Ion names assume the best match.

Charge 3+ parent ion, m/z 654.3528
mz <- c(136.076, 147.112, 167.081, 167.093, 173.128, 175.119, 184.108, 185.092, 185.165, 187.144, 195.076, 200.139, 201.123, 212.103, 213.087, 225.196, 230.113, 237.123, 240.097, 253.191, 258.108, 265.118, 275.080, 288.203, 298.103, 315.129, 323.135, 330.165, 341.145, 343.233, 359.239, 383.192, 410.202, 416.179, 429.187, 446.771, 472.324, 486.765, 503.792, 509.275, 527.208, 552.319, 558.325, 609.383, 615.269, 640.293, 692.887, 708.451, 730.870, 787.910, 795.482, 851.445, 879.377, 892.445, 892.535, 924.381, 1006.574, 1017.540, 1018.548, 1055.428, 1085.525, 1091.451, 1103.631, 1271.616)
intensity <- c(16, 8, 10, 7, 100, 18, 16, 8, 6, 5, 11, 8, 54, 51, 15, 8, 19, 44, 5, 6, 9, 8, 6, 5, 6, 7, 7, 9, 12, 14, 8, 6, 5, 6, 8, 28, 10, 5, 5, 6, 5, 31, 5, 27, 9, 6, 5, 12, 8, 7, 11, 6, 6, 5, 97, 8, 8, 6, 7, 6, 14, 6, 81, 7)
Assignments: {"175.12": "y1", "288.20": "y2", "359.24": "y3", "472.32": "y4", "609.38": "y5", "708.45": "y6", "795.48": "y7", "892.54": "y8", "446.77": "y8 2+", "1006.57": "y9", "503.79": "y9 2+", "1103.63": "y10", "552.32": "y10 2+", "201.12": "b2", "330.17": "b3", "692.89": "y13-H2O 2+", "173.13": "a2", "167.08": "int(PS-H2O)", "184.11": "int(PN-CO)", "185.09": "int(PS)", "212.10": "int(PN)", "230.11": "int(TQ)", "240.10": "int(QE-H2O)", "258.11": "int(QE)", "315.13": "int(QEG)", "416.18": "int(TQEG)"}
Sequence: SLETQEGLPNPSVHLALR [0.99]
Calculated mass: 1960.0378 Da
Intensity explained: 66%
Cleavages seen: 12 of 17
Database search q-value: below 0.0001
Source protein: Transcobalamin-like C-terminal domain-containing protein (tcn2, A0A8C4IJE5)
Protein positions: 39-56
Measured neutral mass: 1960.037 Da

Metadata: Taxon: Dicentrarchus labrax. Digestion was done with trypsin. Acquisition was done on Q Exactive.